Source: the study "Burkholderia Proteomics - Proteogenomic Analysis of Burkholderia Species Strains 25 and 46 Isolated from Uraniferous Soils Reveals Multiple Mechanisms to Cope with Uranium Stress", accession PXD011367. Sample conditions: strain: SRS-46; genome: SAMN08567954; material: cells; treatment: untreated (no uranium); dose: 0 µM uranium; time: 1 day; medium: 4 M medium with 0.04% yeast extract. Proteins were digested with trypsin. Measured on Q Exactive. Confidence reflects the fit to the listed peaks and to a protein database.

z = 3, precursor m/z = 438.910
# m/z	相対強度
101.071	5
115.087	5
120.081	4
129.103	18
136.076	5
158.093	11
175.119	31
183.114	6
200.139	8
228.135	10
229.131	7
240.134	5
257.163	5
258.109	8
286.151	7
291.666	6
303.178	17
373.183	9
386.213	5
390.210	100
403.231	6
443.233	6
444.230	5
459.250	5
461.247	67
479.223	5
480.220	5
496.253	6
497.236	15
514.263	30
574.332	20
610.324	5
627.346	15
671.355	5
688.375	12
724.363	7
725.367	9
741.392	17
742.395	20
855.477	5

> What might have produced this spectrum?
KQEQINLASGAR
Conf.: 99%

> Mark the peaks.
175.119 y1+, 303.178 y3+, 390.210 y4+, 461.247 y5+, 574.332 y6+, 688.375 y7+, 257.163 b2+, 514.263 b4+, 627.346 b5+, 741.392 b6+, 158.093 y1-NH3+, 229.131 y2-NH3+, 286.151 y3-NH3+, 373.183 y4-NH3+, 443.233 y5-H2O+, 240.134 b2-NH3+, 496.253 b4-H2O+, 497.236 b4-NH3+, 610.324 b5-NH3+, 724.363 b6-NH3+, 200.139 int(IN-CO), 228.135 int(IN), 258.109 int(QE), 101.071 immonium Q

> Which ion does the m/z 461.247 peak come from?
m/z 461.247 corresponds to y5+, i.e. the last 5 residues (ASGAR), charge 1+.

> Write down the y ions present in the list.
y1, y3, y4, y5, y6 and y7.

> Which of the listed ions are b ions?
b2, b4, b5 and b6.

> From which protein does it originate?
Stomatin 2 (WT26_13720, A0A1B4PSY3, Burkholderia cepacia), residues 195 to 206; the same sequence is also encoded elsewhere (other genes: 15).